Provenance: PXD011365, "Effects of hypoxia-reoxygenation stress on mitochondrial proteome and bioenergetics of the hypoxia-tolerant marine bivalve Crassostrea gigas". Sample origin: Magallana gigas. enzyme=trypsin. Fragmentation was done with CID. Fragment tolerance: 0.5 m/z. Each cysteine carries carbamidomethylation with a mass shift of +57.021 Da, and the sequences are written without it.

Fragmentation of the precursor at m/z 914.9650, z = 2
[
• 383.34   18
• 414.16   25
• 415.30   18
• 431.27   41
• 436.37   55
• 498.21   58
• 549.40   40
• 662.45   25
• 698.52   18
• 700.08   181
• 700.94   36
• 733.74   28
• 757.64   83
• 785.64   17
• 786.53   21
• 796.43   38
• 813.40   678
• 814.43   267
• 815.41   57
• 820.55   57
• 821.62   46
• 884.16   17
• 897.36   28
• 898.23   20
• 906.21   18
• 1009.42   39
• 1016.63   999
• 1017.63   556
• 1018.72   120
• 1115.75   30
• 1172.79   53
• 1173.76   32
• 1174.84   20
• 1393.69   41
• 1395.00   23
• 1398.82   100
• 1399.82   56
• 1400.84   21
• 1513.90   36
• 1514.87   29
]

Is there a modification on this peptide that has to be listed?
No, none.

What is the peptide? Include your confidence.
1. WEDPEGVPVSALIFGGR (prob. 0.99)

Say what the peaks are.
436.37 y4, 549.40 y5, 662.45 y6, 820.55 y8, 1016.63 y10, 1115.75 y11, 1172.79 y12, 1398.82 y14, 700.08 y14++, 1513.90 y15, 757.64 y15++, 431.27 b3, 813.40 b7, 1009.42 b9, 1393.69 b13, 414.16 b3-NH3, 796.43 b7-NH3, 814.43 b7 M+1, 1017.63 y10 M+1, 1173.76 y12 M+1, 1399.82 y14 M+1, 1514.87 y15 M+1